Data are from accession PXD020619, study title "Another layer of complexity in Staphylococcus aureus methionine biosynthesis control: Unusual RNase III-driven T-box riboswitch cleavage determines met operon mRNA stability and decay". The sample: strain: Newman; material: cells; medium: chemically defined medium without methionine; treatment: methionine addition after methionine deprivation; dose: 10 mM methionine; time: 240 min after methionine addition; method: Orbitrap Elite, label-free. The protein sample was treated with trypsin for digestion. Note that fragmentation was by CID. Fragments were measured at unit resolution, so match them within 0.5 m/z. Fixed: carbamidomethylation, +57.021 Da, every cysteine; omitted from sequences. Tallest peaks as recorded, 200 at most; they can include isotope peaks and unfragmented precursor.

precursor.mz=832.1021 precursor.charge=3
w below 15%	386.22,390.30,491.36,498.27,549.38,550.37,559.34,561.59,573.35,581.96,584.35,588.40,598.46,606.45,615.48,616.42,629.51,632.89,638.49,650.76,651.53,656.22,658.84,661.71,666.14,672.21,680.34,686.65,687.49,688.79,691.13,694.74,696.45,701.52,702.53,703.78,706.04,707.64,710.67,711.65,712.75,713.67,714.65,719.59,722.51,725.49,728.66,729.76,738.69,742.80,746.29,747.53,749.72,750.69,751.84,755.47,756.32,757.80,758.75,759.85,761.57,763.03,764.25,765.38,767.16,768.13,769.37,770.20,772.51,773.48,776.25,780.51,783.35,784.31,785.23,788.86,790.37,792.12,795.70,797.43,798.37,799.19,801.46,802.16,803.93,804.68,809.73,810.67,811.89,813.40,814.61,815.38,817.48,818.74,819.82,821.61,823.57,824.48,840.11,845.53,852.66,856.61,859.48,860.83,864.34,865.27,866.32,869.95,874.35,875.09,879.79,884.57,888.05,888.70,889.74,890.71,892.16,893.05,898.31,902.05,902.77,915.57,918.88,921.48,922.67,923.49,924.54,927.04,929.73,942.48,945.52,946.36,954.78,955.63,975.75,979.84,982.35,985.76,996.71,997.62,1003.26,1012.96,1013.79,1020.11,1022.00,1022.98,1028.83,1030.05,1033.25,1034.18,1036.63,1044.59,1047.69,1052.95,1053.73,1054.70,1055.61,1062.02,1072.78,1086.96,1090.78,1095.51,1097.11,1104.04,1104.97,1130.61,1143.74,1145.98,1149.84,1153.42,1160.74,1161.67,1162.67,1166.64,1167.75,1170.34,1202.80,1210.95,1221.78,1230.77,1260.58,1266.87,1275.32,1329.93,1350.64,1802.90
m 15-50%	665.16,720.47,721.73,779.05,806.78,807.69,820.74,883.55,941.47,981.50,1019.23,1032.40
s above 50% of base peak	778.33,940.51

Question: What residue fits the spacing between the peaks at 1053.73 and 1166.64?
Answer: Observed difference: 112.91. Matching residue: leucine or isoleucine (L/I). Residue mass: 113.08.

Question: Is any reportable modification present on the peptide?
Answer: No modification to report.

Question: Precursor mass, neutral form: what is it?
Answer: Evaluating 3 × (m/z − 1.00728) gives 2493.284 Da.

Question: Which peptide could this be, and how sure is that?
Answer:
1) VKEIKDNPAAYVLLGYNDTTNR - 99%

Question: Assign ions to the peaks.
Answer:
mz,ion
390.30,y3
491.36,y4
598.46,b5
665.16,b12 2+
720.47,y6
721.73,b13 2+
778.33,b14 2+
806.78,b15 2+
883.55,y7
884.57,y7 isotope
940.51,y8
941.47,y8 isotope
1053.73,y9
1054.70,y9 isotope
1166.64,y10
1167.75,y10 isotope